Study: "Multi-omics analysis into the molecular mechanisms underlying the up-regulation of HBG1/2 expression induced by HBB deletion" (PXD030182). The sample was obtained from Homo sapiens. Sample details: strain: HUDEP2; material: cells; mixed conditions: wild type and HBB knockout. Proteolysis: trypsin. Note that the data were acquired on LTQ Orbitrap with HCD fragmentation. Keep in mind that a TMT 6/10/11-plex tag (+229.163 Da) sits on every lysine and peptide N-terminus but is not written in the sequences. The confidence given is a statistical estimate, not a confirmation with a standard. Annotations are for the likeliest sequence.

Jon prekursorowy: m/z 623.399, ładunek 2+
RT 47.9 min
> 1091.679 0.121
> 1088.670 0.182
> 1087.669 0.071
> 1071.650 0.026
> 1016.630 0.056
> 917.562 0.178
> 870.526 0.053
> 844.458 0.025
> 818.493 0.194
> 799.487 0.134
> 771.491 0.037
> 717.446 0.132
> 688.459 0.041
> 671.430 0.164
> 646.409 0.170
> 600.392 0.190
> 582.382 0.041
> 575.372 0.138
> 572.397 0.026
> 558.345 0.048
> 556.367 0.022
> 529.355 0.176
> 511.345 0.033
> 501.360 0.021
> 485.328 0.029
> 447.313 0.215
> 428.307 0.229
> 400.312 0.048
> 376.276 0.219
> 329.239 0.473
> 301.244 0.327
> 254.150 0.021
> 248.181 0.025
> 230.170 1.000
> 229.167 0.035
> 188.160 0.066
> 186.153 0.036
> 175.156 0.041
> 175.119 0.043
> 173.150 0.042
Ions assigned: {"376.276": "y1 +K", "447.313": "y2 +A", "575.372": "y3 +Q", "646.409": "y4 +A", "717.446": "y5 +A", "818.493": "y6 +T", "917.562": "y7 +V", "329.239": "b1 +V", "428.307": "b2 +V", "529.355": "b3 +T", "600.392": "b4 +A", "671.430": "b5 +A", "799.487": "b6 +Q", "870.526": "b7 +A", "558.345": "y3-NH3", "511.345": "b3-H2O", "582.382": "b4-H2O", "301.244": "a1", "400.312": "a2", "501.360": "a3", "572.397": "a4", "771.491": "a6", "230.170": "tag ion"}
Interpretation: VVTAAQAK [99%]
Chemical formula: C50[13C]8H102N12[15N]2O15
Matched intensity: 83%
Cleavages seen: 7 of 7
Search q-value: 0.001
Precursor neutral mass: 1244.783 Da
Residues the ladder does not order: none